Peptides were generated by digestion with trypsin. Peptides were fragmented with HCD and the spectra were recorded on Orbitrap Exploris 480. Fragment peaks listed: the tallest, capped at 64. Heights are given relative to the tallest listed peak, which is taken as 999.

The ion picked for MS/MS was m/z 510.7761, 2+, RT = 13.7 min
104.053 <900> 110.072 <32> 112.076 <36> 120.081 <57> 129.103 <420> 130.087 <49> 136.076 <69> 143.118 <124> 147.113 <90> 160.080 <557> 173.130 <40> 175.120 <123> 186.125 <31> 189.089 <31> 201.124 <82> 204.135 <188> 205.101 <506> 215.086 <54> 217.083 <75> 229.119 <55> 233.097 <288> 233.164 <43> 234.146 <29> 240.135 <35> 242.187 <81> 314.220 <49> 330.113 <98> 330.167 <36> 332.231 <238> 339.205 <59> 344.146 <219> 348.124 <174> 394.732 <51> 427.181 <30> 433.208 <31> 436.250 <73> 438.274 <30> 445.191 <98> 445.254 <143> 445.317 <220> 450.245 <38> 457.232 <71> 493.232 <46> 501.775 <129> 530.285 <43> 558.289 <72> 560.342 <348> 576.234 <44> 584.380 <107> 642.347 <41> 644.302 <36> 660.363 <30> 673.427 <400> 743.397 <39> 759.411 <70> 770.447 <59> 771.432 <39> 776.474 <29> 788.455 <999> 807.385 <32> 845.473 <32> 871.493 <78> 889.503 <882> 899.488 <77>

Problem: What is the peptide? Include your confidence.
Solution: MTDLDLKGK
Probability correct: 99%
Lower-ranked matches: n/a

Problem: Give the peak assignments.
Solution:
147.11,y1
204.14,y2
332.23,y3
445.32,y4
560.34,y5
673.43,y6
788.46,y7
394.73,y7²⁺
889.50,y8
445.25,y8²⁺
233.10,b2
348.12,b3
576.23,b5
129.10,y1-H2O
130.09,y1-NH3
186.13,y2-H2O
314.22,y3-H2O
770.45,y7-H2O
771.43,y7-NH3
871.49,y8-H2O
436.25,y8-H2O²⁺
215.09,b2-H2O
330.11,b3-H2O
205.10,a2
501.78,parent-H2O²⁺
189.09,int TD-CO
201.12,int DL-CO
217.08,int TD
229.12,int DL
242.19,int LK
330.17,int TDL
344.15,int DLD
445.19,int TDLD
457.23,int DLDL
104.05,Imm-M

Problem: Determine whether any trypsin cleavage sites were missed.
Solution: 1, after K7.

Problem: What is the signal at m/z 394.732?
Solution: m/z 394.732 corresponds to y7²⁺, i.e. the last 7 residues (DLDLKGK), charge 2+.

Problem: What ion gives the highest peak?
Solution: The peak at m/z 788.455 is assigned to y7, which represents the last 7 residues (DLDLKGK), charge 1+.

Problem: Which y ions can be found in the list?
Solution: y1, y2, y3, y4, y5, y6, y7 and y8.